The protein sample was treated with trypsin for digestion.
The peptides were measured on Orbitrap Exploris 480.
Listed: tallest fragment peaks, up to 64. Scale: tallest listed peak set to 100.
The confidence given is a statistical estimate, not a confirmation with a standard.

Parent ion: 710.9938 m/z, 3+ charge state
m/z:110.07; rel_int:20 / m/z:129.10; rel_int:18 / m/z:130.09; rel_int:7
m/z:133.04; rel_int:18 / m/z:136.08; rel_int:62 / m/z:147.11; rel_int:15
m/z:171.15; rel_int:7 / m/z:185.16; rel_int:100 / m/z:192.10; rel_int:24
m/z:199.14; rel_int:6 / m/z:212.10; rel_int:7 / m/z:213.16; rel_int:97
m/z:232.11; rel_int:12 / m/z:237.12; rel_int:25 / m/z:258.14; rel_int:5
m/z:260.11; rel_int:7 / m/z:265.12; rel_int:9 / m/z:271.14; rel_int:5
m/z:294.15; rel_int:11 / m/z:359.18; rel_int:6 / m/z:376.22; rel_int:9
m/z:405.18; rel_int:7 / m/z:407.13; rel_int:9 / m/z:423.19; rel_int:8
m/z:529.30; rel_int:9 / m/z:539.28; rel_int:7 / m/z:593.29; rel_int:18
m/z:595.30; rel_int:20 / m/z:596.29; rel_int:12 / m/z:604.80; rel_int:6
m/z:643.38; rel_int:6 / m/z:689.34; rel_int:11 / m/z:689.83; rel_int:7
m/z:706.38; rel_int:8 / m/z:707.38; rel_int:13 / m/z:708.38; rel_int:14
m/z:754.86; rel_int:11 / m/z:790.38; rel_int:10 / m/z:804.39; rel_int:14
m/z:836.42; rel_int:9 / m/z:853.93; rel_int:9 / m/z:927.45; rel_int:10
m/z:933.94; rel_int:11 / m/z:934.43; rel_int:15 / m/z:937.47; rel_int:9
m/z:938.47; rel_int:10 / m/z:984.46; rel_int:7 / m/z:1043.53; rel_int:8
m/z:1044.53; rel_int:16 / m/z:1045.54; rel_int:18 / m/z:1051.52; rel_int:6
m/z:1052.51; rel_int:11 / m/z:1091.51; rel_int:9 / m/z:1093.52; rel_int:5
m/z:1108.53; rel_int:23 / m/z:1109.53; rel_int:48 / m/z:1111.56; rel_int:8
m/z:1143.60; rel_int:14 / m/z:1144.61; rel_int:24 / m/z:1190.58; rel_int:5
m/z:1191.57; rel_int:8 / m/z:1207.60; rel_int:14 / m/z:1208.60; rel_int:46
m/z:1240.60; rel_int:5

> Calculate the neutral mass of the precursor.
That works out to 2129.960 Da: (m/z − 1.00728) × 3.

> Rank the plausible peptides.
* YTC(+57.02)VVMHEALHNHYTQK: 90%

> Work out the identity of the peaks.
110.07 is imm(H), 129.10 is y1-H2O, 130.09 is y1-NH3, 133.04 is imm(C(cam)), 136.08 is imm(Y), 147.11 is y1, 237.12 is a2, 258.14 is y2-NH3, 265.12 is b2, 376.22 is y3, 539.28 is y4, 689.34 is y11++, 754.86 is y12++, 790.38 is y6, 804.39 is y13++, 853.93 is y14++, 927.45 is y7, 933.94 is y15++, 984.46 is y16++, 1111.56 is y9, 1240.60 is y10

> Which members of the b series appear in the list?
b2.

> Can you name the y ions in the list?
y1, y3, y4, y6, y7, y9, y10, y11, y12, y13, y14, y15 and y16.

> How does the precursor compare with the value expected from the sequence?
A theoretical m/z of 710.9998 puts the error at -8.4 ppm.

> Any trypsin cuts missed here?
No.